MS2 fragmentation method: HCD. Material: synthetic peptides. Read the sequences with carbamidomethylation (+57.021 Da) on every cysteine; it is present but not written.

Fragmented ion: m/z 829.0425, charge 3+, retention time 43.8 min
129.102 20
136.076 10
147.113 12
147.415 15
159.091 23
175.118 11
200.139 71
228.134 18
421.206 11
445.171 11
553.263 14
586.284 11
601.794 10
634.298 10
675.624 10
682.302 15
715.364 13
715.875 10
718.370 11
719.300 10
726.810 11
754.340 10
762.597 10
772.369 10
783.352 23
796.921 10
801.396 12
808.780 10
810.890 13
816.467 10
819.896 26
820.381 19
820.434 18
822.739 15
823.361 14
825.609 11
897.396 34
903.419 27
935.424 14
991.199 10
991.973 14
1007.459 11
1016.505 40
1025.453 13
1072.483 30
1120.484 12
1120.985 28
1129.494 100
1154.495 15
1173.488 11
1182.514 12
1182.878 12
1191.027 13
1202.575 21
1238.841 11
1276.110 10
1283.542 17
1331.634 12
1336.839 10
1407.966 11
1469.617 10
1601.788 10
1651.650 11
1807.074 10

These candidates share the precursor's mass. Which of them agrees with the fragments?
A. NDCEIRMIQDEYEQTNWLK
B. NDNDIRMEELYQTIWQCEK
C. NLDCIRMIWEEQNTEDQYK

NLDCIRMIWEEQNTEDQYK, choice C. Tally of matched b and y ions: 1 for A, 2 for B and 19 for C.

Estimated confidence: very strong
Matched peaks: 147.11 (y1) | 553.26 (y4) | 682.30 (y5) | 783.35 (y6) | 897.40 (y7) | 1025.45 (y8) | 1154.50 (y9) | 1283.54 (y10) | 1469.62 (y11) | 935.42 (y14++) | 991.97 (y15++) | 1129.49 (y17++) | 228.13 (b2) | 772.37 (b6) | 903.42 (b7) | 1016.51 (b8) | 1202.58 (b9) | 601.79 (b9++) | 1331.63 (b10) | 129.10 (y1-H2O) | 421.21 (y3-NH3) | 1120.48 (y17-H2O++) | 1120.99 (y17-NH3++) | 200.14 (a2) | 823.36 (precursor-NH3+++) | 445.17 (WEE internal) | 136.08 (imm. Y) | 159.09 (imm. W)